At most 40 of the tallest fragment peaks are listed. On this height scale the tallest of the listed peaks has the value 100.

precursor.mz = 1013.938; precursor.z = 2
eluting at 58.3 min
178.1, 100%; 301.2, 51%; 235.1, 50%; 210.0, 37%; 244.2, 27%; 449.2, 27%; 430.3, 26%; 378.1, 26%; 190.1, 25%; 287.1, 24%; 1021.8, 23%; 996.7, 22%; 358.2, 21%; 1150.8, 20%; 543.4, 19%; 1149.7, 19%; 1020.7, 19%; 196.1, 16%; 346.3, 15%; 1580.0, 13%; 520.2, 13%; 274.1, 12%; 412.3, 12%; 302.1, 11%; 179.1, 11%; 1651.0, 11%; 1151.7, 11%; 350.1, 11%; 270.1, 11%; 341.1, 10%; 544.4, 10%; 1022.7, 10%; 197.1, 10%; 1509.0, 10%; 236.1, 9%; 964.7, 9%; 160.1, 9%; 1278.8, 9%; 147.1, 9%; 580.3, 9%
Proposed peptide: (+57.02)-C(+57.02)C(+57.02)AADDKEGC(+57.02)FLLEGPK
Match confidence: fairly high, 90%
Other contenders: nothing close
PTMs: carbamidomethylation on the N-terminus, carbamidomethylation on C1, carbamidomethylation on C2 and carbamidomethylation on C10
Molecular formula: C83H131N23O30S3
Share of listed intensity explained: 36%
Bond coverage: 10 of 16
Residues the ladder does not order: C1-C2, D5-K7, G9-L12
Interpreted peaks: 147.1 = y1+ | 244.2 = y2+ | 301.2 = y3+ | 430.3 = y4+ | 543.4 = y5+ | 1020.7 = y9+ | 1149.7 = y10+ | 378.1 = b2+ | 449.2 = b3+ | 520.2 = b4+ | 412.3 = y4-H2O+ | 190.1 = a1+ | 350.1 = a2+

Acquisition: The proteins underwent trypsin digestion. Note that fragmentation was by HCD. Fragments were measured at unit resolution, so match them within 0.5 m/z.